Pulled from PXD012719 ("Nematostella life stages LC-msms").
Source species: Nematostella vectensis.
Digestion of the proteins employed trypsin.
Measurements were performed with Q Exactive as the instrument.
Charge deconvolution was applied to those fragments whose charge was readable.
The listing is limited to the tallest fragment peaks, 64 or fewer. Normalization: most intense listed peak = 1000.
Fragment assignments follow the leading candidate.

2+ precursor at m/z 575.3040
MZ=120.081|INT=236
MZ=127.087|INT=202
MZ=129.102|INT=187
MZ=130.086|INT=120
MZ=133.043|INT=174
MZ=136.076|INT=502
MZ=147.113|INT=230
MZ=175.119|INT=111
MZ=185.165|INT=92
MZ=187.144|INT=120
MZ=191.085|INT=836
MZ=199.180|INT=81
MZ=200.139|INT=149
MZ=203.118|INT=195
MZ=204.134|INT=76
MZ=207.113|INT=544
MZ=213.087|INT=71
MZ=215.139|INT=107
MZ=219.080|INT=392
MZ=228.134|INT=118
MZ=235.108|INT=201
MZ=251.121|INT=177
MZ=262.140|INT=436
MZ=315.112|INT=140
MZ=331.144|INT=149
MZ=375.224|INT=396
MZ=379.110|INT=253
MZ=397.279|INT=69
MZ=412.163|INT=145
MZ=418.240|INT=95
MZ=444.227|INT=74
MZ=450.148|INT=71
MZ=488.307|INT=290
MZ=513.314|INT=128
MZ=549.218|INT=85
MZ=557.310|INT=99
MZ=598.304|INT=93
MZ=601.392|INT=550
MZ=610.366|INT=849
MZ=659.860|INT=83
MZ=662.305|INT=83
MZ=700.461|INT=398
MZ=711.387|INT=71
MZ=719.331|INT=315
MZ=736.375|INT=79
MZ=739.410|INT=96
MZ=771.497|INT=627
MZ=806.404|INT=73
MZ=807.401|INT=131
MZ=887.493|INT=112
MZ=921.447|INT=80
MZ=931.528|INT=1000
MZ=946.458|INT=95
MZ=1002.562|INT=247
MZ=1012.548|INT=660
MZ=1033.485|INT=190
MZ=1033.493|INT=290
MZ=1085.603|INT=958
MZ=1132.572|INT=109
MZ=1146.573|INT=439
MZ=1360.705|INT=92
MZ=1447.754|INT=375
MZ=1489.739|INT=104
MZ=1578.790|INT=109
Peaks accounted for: 147.113 [y1], 262.140 [y2], 375.224 [y3], 488.307 [y4], 601.392 [y5], 700.461 [y6], 771.497 [y7], 931.528 [y8], 1002.562 [y9], 219.080 [b2], 379.110 [b3], 450.148 [b4], 549.218 [b5], 662.305 [b6], 129.102 [y1-H2O], 130.086 [y1-NH3], 315.112 [b3-CH4SO], 598.304 [b6-CH4SO], 711.387 [b7-CH4SO], 191.085 [a2], 331.144 [C(+57.02)AV internal], 397.279 [AVLL internal], 444.227 [C(+57.02)AVL internal], 133.043 [immonium C(cam)]
Proposed sequence: M(+15.99)AC(+57.02)AVLLLDK
Confidence: confident
Modified residues: oxidation on M1 and carbamidomethylation on C3; Elemental formula: C49H88N12O15S2; Theoretical neutral mass: 1148.5934 Da; Precursor error: +0.1 ppm; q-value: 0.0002; Protein: Vitellogenin (NEMVEDRAFT_v1g205229, A7S177); Organism: Nematostella vectensis; Stretches of unproven order: none